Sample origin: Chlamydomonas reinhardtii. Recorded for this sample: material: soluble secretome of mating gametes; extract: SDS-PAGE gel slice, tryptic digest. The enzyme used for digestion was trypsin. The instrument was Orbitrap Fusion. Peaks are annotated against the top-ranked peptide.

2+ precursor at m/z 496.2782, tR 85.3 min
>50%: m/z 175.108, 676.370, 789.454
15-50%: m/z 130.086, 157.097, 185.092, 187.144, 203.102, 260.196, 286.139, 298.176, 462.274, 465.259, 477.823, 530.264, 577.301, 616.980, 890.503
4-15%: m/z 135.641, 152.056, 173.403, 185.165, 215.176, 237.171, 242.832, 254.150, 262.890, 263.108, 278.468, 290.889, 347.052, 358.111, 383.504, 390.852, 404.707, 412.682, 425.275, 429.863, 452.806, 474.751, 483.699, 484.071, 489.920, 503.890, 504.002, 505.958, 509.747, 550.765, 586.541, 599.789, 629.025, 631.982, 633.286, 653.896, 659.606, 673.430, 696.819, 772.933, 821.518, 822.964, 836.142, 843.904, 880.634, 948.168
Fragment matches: 260.20 y2, 462.27 y4, 577.30 y5, 676.37 y6, 789.45 y7, 890.50 y8, 203.10 b2, 130.09 y1-NH3, 185.09 b2-H2O, 298.18 b3-H2O, 175.11 a2, 286.14 internal-VDA
Assignment: TTLVDAMLK
Assignment confidence: 99%
Not ruled out: none
Modified residues: none
Elemental formula: C43H78N10O14S
Error: -0.1 ppm
Bond coverage: 6 of 8
Source protein: Elongation factor Tu, chloroplastic (CHLRE_07g335200v5, A8JCK3)
Organism: Chlamydomonas reinhardtii
Neutral mass: 990.542 Da
Order not shown by the fragments: A6-M7, L8-K9